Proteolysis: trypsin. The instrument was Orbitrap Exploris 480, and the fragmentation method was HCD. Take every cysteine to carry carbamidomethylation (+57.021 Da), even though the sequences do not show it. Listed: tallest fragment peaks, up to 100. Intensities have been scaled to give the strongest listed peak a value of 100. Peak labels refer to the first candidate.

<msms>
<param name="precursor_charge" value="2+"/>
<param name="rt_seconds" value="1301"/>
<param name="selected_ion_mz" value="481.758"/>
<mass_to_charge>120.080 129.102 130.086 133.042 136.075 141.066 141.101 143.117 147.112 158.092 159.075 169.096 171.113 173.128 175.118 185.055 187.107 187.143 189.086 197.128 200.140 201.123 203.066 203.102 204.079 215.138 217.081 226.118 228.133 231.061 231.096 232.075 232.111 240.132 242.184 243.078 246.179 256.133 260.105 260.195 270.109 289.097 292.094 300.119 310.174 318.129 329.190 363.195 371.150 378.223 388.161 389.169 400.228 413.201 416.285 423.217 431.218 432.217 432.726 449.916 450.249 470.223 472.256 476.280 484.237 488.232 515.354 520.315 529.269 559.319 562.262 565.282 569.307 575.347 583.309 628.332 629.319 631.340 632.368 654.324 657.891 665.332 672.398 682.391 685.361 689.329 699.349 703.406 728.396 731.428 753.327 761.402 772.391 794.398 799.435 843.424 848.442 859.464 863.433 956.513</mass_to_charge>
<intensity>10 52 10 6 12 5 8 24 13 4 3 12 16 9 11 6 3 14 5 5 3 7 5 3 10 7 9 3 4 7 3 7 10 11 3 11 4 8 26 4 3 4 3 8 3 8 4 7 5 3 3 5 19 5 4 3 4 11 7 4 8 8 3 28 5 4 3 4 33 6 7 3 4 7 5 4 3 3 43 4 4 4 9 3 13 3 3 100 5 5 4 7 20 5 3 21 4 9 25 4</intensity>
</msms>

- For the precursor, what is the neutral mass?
  Take the m/z, subtract 1.00728, multiply what remains by 2, and you get 961.501 Da.

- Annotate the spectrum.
  y1+ +R = 175.118; y3+ +ST = 363.195; y4+ +L = 476.280; y5+ +V = 575.347; y6+ +G = 632.368; y7+ +A = 703.406; y8+ +C = 863.433; y8++ = 432.217; b2+ +VC = 260.105; b4+ +AG = 388.161; y1-NH3+ = 158.092; y8-H2O++ = 423.217; a2+ = 232.111; internal AGV = 228.133; internal CAG = 289.097; immonium C(cam) = 133.042

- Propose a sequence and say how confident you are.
  - VCAGVLSTR (0.99)

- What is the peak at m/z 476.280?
  The ion observed at m/z 476.280 is y4+. It represents the last 4 residues (LSTR), charge 1+.